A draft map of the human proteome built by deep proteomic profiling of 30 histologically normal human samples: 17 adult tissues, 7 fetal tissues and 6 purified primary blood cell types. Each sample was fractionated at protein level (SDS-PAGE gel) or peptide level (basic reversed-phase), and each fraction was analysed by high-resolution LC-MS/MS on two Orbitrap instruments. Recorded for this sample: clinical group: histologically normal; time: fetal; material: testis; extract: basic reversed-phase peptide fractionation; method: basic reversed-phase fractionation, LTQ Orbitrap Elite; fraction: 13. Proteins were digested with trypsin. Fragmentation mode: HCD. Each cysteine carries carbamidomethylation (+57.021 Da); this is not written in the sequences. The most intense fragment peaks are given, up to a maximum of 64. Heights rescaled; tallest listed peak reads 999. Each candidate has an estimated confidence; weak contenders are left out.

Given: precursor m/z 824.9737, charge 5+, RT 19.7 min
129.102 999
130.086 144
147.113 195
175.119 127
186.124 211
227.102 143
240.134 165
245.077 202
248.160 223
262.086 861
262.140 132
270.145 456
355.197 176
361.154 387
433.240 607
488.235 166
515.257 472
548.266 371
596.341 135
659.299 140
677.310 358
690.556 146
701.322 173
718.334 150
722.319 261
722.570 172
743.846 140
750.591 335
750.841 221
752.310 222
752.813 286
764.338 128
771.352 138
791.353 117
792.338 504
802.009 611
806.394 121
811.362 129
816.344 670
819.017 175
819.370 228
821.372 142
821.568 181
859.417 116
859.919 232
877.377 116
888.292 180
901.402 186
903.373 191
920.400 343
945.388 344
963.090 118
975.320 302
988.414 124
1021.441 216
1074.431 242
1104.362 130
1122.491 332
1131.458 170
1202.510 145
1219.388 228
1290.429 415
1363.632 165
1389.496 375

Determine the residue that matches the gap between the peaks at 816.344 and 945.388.
Delta = 129.044; match: glutamate (E) (residue mass 129.043).

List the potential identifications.
1) GSRVDGEDEEGKEDGREEGKEDPEKGALTTQDEN[+0.9840]GQTK 98%

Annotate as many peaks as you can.
y1-H2O = 129.102 | b8 = 816.344 | b22^3 = 802.009 | y4 = 433.240 | y7 = 792.338 | b5 = 515.257 | y5 = 548.266 | y6 = 677.310 | b9 = 945.388 | y8 = 920.400 | y10 = 1122.491 | b14^2 iso1 = 752.813 | b10 = 1074.431 | y16^2 iso1 = 859.919 | y2 = 248.160 | b14^2 = 752.310 | y9 = 1021.441 | int GK = 186.124 | int ED = 245.077 | y1 = 147.113 | y8-NH3 = 903.373 | precursor-NH3^5 = 821.568 | int PEK = 355.197 | b7 = 701.322 | b11 = 1131.458 | y13 = 1363.632 | b22^2 = 1202.510 | y1-NH3 = 130.086 | int PE = 227.102 | precursor-H2O^5 = 821.372 | y6-H2O = 659.299 | int PEKGAL = 596.341 | y16^2 = 859.417 | b24^3 = 877.377